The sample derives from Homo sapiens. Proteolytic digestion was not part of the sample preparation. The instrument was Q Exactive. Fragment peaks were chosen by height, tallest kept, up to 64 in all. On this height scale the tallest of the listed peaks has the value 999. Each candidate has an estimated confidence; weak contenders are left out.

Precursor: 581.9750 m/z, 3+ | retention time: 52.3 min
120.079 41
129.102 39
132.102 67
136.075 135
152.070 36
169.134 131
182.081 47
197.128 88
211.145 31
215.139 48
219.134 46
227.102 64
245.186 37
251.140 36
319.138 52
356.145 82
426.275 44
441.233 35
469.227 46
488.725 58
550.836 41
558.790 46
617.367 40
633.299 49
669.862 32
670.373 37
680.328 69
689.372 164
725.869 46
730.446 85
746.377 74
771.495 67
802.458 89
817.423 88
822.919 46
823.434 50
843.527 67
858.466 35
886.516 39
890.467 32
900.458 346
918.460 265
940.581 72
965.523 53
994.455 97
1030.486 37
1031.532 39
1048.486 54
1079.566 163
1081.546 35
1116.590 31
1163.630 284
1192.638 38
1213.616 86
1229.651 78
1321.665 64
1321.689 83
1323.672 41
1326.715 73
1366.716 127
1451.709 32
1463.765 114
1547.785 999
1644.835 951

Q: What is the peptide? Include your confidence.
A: VPPEEINYLTRIHY [near certain, 99%]

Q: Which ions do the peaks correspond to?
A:
* 136.075 = imm Y
* 169.134 = a2
* 182.081 = y1
* 197.128 = b2
* 215.139 = int. LT
* 227.102 = int. PE
* 319.138 = y2
* 356.145 = int. PEE
* 469.227 = int. PEEI
* 680.328 = int. PPEEIN
* 689.372 = y5
* 725.869 = y11^2
* 802.458 = y6
* 822.919 = y13^2
* 965.523 = y7
* 1079.566 = y8
* 1192.638 = y9
* 1321.689 = y10
* 1547.785 = y12
* 1644.835 = y13

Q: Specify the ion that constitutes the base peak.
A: m/z 1547.785 represents y12, namely the last 12 residues (PEEINYLTRIHY), charge 1+.